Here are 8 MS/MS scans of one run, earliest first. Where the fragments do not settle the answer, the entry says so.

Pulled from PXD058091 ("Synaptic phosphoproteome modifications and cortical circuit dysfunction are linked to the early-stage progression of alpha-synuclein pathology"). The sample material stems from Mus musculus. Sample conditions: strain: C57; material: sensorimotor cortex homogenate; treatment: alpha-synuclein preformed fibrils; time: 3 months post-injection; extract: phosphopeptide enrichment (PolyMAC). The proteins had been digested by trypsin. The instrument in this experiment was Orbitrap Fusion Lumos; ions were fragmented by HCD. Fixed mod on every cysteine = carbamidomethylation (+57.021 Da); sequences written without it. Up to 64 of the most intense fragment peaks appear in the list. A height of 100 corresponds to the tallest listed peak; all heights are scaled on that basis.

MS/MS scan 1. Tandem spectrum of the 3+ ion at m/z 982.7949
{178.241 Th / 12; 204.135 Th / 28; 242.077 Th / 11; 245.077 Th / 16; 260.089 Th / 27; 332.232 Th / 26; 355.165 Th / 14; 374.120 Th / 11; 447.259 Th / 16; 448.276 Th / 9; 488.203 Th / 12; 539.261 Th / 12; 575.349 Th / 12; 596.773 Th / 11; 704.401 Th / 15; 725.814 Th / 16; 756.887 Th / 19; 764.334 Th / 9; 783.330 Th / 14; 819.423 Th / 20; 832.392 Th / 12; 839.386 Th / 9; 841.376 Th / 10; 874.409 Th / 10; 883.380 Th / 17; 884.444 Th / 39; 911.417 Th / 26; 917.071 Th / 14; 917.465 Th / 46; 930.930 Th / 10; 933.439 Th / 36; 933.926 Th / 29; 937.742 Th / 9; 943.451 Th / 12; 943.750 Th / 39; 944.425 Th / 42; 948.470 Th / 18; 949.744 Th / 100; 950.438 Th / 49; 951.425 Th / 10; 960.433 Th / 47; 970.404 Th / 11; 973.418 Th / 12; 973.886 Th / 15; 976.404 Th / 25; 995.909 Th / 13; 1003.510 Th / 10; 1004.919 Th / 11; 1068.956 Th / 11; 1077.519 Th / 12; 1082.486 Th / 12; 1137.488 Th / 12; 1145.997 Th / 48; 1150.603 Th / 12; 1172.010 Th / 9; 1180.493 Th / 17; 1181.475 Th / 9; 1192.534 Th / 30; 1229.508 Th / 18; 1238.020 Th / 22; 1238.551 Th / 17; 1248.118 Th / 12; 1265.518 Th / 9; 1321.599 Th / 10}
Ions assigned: 448.276 y4 | 1150.603 y10 | 756.887 y13 2+ +PQH | 1003.510 y18 2+ | 1248.118 y22 2+ | 1192.534 b21 2+ | 1004.919 b18-NH3 2+
Proposed peptide: NLGS(ph)PPKS(ph)PTHASPQHTQTEKDSTLK, 0.30 or NLGS(ph)PPKSPTHAS(ph)PQHTQTEKDSTLK, 0.15 or NLGSPPKS(ph)PTHAS(ph)PQHTQTEKDSTLK, 0.10

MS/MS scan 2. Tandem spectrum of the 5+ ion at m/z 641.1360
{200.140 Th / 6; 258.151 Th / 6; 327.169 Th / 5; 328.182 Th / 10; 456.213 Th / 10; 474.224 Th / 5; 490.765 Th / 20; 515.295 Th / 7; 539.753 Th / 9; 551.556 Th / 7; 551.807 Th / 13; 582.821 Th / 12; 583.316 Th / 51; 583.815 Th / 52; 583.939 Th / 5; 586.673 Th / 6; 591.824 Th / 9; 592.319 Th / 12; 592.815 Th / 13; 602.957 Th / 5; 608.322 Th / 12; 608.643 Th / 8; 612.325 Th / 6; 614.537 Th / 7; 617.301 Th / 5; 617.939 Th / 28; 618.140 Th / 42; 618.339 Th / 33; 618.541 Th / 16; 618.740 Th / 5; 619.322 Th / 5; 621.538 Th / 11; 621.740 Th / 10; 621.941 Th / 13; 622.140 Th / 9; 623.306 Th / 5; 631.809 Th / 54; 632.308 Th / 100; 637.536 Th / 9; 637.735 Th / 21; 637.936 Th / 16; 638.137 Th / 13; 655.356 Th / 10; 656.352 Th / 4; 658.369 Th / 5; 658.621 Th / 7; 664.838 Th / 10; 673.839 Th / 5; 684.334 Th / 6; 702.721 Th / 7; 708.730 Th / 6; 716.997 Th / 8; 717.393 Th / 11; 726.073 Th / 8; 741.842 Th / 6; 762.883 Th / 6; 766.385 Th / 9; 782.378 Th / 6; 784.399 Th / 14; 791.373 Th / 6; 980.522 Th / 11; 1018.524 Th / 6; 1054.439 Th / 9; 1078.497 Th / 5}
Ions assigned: 515.295 y4 | 258.151 y4 2+ | 1078.497 y9 | 539.753 y9 2+ | 766.385 y14 2+ | 619.322 y17 3+ +PVK | 474.224 b4 | 673.839 b12 2+ | 708.730 b20 3+ | 655.356 y6-H3PO4 | 328.182 y6-H3PO4 2+ | 784.399 y7-H3PO4 | 980.522 y9-H3PO4 | 490.765 y9-H3PO4 2+ | 612.325 y12-H3PO4 2+ | 717.393 y14-H3PO4 2+ | 327.169 b3-H2O | 456.213 b4-H2O | 782.378 b7-H2O | 664.838 b12-H2O 2+ | 762.883 b14-H2O 2+ | 621.538 p-H3PO4 5+ | 637.536 p-H2O 5+ | 637.735 p-NH3 5+ | 621.740 p-H3PO4 5+ isotope | 621.941 p-H3PO4 5+ 2nd isotope | 622.140 p-H3PO4 5+ 3rd isotope | 637.936 p-NH3 5+ isotope | 638.137 p-NH3 5+ 2nd isotope
Proposed peptide: ESKEPTQKPSPHPVKPLTAAPVEAS(ph)PDRK, 0.90
Elemental formula: C137H226N39O47P
Mass error: +6.4 ppm
Backbone bonds with an ion: 5 of 28
Order not fixed by the main ion series: E1-E4, P5-H12, P13-K15, P16-A20, P21-S25, P26-K29

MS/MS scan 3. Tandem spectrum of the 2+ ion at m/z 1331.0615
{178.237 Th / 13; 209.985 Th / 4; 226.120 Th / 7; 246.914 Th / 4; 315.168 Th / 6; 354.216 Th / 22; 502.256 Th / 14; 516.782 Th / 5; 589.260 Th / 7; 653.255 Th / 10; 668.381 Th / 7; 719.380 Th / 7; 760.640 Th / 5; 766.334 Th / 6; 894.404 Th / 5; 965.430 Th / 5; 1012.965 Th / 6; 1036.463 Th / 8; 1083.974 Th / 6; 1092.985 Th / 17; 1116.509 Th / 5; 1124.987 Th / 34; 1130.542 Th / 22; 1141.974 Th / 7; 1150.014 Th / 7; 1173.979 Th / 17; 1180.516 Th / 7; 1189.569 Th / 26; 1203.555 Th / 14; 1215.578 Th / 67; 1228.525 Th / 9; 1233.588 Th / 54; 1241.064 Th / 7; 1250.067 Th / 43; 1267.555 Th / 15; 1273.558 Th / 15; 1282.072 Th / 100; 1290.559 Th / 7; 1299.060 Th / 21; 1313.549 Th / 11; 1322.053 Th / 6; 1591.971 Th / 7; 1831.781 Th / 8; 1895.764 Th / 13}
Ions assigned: 653.255 y5 | 766.334 y6 +L | 894.404 y7 +Q | 965.430 y8 +A | 1036.463 y9 +A | 1180.516 y11 +GS | 1267.555 y12 +S | 1173.979 y21 2+ | 315.168 b3 +SLN | 668.381 b6 +PQK | 1895.764 b18 | 1203.555 y12-CH4SO | 1124.987 y21-H3PO4 2+ | 1141.974 y21-CH4SO 2+ | 1282.072 p-H3PO4 2+ | 1299.060 p-CH4SO 2+ | 1322.053 p-H2O 2+ | 354.216 int PQK
Proposed peptide: SLNPQKS(ph)GEEEDSGSAAQLGM(ox)CNR, 0.90
Elemental formula: C100H166N33O46PS2
Mass error: +9.0 ppm
Backbone bonds with an ion: 9 of 23
Order not fixed by the main ion series: S1-N3, P4-K6, S7-D12, G14-S15, G20-R24

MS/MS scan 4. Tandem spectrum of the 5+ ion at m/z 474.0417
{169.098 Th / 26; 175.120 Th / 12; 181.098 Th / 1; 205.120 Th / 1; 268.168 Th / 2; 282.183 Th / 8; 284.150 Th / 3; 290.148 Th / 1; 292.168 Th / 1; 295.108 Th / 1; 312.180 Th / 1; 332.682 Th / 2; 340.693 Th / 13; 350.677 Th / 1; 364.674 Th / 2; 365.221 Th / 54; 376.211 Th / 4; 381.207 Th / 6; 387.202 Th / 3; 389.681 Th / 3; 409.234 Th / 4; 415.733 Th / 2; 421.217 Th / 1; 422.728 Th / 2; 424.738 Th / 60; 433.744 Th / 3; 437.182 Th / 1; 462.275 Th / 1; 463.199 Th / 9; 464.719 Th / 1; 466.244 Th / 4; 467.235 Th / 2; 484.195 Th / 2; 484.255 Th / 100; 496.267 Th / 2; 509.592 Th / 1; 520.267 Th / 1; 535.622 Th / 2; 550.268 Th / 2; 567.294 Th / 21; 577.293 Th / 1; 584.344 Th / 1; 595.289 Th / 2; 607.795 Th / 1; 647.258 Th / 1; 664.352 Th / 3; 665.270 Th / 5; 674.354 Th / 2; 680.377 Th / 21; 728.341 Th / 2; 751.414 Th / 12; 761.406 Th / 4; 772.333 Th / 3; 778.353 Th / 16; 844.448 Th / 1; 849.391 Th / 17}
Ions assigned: 175.120 y1 +R | 312.180 y2 +H | 409.234 y3 +P | 205.120 y3 2+ | 496.267 y4 +S | 664.352 y6 +PA | 332.682 y6 2+ | 761.406 y7 +P | 381.207 y7 2+ | 607.795 y11 2+ | 292.168 b2 +KY | 728.341 b6 | 364.674 b6 2+ | 421.217 b7 2+ +L | 520.267 b9 2+ +PT | 844.448 y8-H3PO4 | 422.728 y8-H3PO4 2+ | 463.199 y8-NH3 2+
Proposed peptide: KYPDSHLPTLGSKT(ph)PPASPHR, 0.95
Elemental formula: C102H161N30O33P
Mass error: +6.0 ppm
Backbone bonds with an ion: 11 of 20
Order not fixed by the main ion series: K1-Y2, P3-H6, P8-T9, G11-T14, P16-A17

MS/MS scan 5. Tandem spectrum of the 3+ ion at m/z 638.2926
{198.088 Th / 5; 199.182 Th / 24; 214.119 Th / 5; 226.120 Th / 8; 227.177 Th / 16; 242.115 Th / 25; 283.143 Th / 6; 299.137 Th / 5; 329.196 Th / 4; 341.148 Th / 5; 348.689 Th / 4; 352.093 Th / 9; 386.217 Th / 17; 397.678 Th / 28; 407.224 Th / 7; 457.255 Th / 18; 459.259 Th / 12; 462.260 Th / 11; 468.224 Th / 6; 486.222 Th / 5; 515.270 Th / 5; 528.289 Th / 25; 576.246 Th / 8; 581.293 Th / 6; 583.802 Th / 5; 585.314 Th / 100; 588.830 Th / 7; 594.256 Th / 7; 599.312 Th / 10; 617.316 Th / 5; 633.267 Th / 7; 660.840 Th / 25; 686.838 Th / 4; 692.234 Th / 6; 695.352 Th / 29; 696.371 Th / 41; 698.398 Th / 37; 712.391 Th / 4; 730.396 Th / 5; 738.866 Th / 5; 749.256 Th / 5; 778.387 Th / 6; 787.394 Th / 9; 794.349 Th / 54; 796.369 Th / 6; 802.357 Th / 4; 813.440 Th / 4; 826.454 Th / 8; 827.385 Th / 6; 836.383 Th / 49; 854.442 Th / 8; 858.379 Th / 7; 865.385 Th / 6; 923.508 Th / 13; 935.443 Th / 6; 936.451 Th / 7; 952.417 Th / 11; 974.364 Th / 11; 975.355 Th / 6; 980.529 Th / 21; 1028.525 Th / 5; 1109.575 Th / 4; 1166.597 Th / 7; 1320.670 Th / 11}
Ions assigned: 329.196 y3 +GPR | 386.217 y4 +G | 457.255 y5 +A | 528.289 y6 +A | 585.314 y7 +G | 698.398 y8 +L | 826.454 y9 +Q | 923.508 y10 +P | 462.260 y10 2+ | 980.529 y11 +G | 1109.575 y12 +E | 1166.597 y13 +G | 583.802 y13 2+ | 1320.670 y15 +PG | 660.840 y15 2+ | 836.383 y18 2+ +PSS(ph) | 242.115 b2 +(ac)-AQ | 695.352 y16-H3PO4 2+ | 738.866 y17-H3PO4 2+ | 787.394 y18-H3PO4 2+ | 827.385 y18-H2O 2+ | 214.119 a2 | 226.120 int QP | 283.143 int GPQ | 341.148 int PGGE | 352.093 int PSS(ph)
Proposed peptide: (ac)-AQPSS(ph)PGGEGPQLGAAGGPR, 0.98
Elemental formula: C76H122N25O31P
Mass error: +4.4 ppm
Backbone bonds with an ion: 13 of 19
Order not fixed by the main ion series: A1-Q2, P3-S5, P6-G7, G18-R20

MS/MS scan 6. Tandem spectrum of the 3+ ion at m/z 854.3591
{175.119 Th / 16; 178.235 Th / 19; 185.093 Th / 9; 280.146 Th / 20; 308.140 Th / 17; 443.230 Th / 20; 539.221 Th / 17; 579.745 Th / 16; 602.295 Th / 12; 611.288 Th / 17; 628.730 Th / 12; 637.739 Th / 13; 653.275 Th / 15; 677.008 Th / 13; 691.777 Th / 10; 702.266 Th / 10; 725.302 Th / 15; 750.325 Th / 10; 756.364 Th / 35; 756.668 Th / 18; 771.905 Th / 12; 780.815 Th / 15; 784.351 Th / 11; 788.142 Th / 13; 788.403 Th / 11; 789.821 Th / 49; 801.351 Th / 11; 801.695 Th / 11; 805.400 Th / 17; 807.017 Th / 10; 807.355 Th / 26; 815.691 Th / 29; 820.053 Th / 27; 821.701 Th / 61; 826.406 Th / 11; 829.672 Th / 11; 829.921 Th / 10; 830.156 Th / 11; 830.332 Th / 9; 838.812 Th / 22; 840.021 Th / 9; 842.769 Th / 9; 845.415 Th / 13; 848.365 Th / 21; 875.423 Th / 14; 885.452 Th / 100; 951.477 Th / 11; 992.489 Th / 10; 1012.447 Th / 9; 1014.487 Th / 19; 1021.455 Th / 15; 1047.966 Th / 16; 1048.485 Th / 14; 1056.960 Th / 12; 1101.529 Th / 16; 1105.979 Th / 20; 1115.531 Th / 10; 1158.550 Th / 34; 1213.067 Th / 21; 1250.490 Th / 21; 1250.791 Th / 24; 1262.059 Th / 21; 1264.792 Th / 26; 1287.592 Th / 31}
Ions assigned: 175.119 y1 +R | 602.295 y4 +TYY | 788.403 y6 +SV | 885.452 y7 +P | 443.230 y7 2+ | 1014.487 y8 +E | 1101.529 y9 +S | 1158.550 y10 +G | 1287.592 y11 +E | 637.739 b12 2+ | 702.266 b13 2+ +E | 838.812 b16 2+ +GSE | 539.221 b11-H3PO4 2+ | 628.730 b12-H2O 2+ | 653.275 b13-H3PO4 2+ | 725.302 b15-H3PO4 2+ | 789.821 b16-H3PO4 2+ | 821.701 p-H3PO4 3+ | 848.365 p-H2O 3+ | 185.093 int PS
Proposed peptide: AT(ph)PEAS(ph)GSGEKVEGSEPSVTYYR, 0.45 or AT(ph)PEASGS(ph)GEKVEGSEPSVTYYR, 0.20 or ATPEAS(ph)GS(ph)GEKVEGSEPSVTYYR, 0.20

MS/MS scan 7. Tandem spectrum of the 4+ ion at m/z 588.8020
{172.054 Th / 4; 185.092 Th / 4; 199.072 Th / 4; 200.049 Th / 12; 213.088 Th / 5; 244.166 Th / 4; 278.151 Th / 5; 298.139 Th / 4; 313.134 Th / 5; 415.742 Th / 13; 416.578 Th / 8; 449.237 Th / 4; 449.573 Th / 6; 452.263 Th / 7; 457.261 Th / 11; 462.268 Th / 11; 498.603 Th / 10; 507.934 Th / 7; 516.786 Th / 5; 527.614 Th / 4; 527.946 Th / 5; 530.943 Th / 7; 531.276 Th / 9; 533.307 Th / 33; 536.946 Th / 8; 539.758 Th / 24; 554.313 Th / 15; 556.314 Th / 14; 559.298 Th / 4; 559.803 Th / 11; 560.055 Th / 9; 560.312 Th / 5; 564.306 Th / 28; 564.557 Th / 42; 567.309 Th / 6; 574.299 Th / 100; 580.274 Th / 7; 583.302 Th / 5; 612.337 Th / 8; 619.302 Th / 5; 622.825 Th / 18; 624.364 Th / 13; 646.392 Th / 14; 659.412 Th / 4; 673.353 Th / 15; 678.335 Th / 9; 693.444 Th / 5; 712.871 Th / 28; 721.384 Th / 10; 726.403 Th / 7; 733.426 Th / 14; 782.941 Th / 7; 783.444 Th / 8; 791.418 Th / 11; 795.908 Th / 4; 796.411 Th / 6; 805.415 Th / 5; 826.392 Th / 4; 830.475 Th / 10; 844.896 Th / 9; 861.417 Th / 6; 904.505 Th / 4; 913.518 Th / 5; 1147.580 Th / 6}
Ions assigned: 462.268 y4 | 533.307 y5 +A | 646.392 y6 +I | 733.426 y7 +S | 830.475 y8 +P | 415.742 y8 2+ | 452.263 b8 2+ | 516.786 b9 2+ +E | 574.299 b10 2+ +D | 622.825 b11 2+ +P | 913.518 y9-H3PO4 | 457.261 y9-H3PO4 2+ | 554.313 y11-H3PO4 2+ | 712.871 b13-H3PO4 2+ | 844.896 b15-H2O 2+ | 564.306 p-H3PO4 4+ | 185.092 int PS | 213.088 int PD | 564.557 p-H3PO4 4+ isotope
Proposed peptide: ARPRPLPDEDPPT(ph)PSIASLSR, 0.99
Elemental formula: C98H163N30O35P
Mass error: +6.5 ppm
Backbone bonds with an ion: 9 of 20
Order not fixed by the main ion series: A1-D8, P12-T13, S18-R21

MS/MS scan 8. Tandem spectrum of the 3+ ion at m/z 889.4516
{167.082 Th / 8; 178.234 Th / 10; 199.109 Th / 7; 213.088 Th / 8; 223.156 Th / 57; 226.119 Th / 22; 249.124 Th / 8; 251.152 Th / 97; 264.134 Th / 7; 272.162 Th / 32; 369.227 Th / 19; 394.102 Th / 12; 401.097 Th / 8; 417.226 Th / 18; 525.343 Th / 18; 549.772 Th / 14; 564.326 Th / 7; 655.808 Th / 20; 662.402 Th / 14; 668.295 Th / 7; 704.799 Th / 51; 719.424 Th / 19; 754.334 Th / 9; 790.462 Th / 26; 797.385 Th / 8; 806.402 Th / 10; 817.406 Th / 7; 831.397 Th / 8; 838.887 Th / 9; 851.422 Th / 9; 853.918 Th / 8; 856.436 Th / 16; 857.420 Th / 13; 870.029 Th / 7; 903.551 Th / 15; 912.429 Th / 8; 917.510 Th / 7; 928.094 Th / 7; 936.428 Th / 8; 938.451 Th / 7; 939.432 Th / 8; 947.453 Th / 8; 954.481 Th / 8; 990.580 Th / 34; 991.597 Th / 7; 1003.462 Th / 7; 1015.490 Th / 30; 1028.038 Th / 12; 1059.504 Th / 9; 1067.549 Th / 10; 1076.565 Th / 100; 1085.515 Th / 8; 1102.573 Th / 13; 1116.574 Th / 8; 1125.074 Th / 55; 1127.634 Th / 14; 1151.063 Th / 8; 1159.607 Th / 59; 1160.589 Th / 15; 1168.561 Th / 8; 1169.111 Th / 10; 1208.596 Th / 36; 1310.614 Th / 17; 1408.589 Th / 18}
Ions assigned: 369.227 y3 +PPR | 662.402 y6 +PPV | 719.424 y7 +G | 790.462 y8 +A | 903.551 y9 +I | 990.580 y10 +S | 1127.634 y11 +H | 564.326 y11 2+ | 1028.038 y19 2+ | 1076.565 y20 2+ +P | 1208.596 y22 2+ +PS(ph) | 251.152 b2 +HL | 838.887 b14 2+ | 1151.063 y21-H2O 2+ | 1159.607 y22-H3PO4 2+ | 417.226 b4-H3PO4 | 223.156 a2 | 226.119 int AGP | 272.162 int SIA
Proposed peptide: HLPS(ph)PPLTQEMDLHSIAGPPVPPR, 0.90
Elemental formula: C116H185N32O36PS
Mass error: +9.1 ppm
Backbone bonds with an ion: 10 of 23
Order not fixed by the main ion series: H1-L2, P3-S4, P6-L13, P19-V21, P22-R24